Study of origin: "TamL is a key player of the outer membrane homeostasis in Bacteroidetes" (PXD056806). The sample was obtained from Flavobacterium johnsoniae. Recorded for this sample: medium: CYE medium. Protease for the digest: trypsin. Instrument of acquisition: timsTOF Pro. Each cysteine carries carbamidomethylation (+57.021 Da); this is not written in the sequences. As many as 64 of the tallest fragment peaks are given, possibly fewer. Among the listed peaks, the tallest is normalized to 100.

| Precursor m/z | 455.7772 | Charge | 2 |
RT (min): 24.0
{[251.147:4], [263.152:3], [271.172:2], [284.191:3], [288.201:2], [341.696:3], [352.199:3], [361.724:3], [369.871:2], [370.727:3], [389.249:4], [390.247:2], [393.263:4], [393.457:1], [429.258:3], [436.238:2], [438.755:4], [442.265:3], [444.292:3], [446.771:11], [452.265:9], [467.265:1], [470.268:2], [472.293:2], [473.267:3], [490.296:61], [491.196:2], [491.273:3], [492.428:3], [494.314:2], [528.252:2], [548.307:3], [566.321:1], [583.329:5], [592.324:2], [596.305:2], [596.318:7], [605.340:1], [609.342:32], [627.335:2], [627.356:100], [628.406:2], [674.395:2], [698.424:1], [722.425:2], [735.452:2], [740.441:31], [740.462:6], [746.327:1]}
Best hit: GIIHTTLR, probability 0.99
Monoisotopic mass: 909.5396 Da
Precursor mass error: +0.3 ppm
Cleavages seen: 5 of 7
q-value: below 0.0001
Neutral mass: 909.540 Da
Stretches of unproven order: G1-I2, L7-R8
Peak annotations: y2-NH3 = 271.17, y2 = 288.20, internal IHT = 352.20, y6-H2O²⁺ = 361.72, y6²⁺ = 370.73, y3 = 389.25, prec-H2O²⁺ = 446.77, y4-H2O = 472.29, y4-NH3 = 473.27, y4 = 490.30, b6-H2O = 605.34, y5-H2O = 609.34, y5 = 627.36, y6-H2O = 722.43, y6 = 740.44